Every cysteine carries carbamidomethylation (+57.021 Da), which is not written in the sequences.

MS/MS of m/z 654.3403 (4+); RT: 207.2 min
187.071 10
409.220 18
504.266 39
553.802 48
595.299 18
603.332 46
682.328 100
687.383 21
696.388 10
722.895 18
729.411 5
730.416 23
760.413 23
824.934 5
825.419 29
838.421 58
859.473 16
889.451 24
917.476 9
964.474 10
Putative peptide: RLLDSGVEHVVVSAGEQGVSWFSR (90%)
Modifications: none
Chemical formula: C115H180N34O36
Error: +0.8 ppm
Share of listed intensity explained: 80%
Bonds covered: 11 of 23
Species: Pseudomonas putida
Neutral mass: 2613.332 Da
Order not fixed by the main ion series: R1-H9, V12-S13, A14-G15, F22-R24
Peak assignments:
internal-GE: 187.07
y3: 409.22
b9++: 504.27
b10++: 553.80
y4: 595.30
b11++: 603.33
y5: 682.33
b13-H2O++: 687.38
b13++: 696.39
b14-H2O++: 722.90
b15++: 760.41
b16++: 824.93
y7: 838.42
b18++: 917.48

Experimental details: Sampled organism(s): Pseudomonas putida KT2440. Sample details: strain: PaW85 (KT2440 isogenic); material: whole cells; genotype: wild type; medium: M9 glucose + casamino acids; time: mid-log phase. The protease here was trypsin. The experiment used LTQ Orbitrap XL as its mass spectrometer.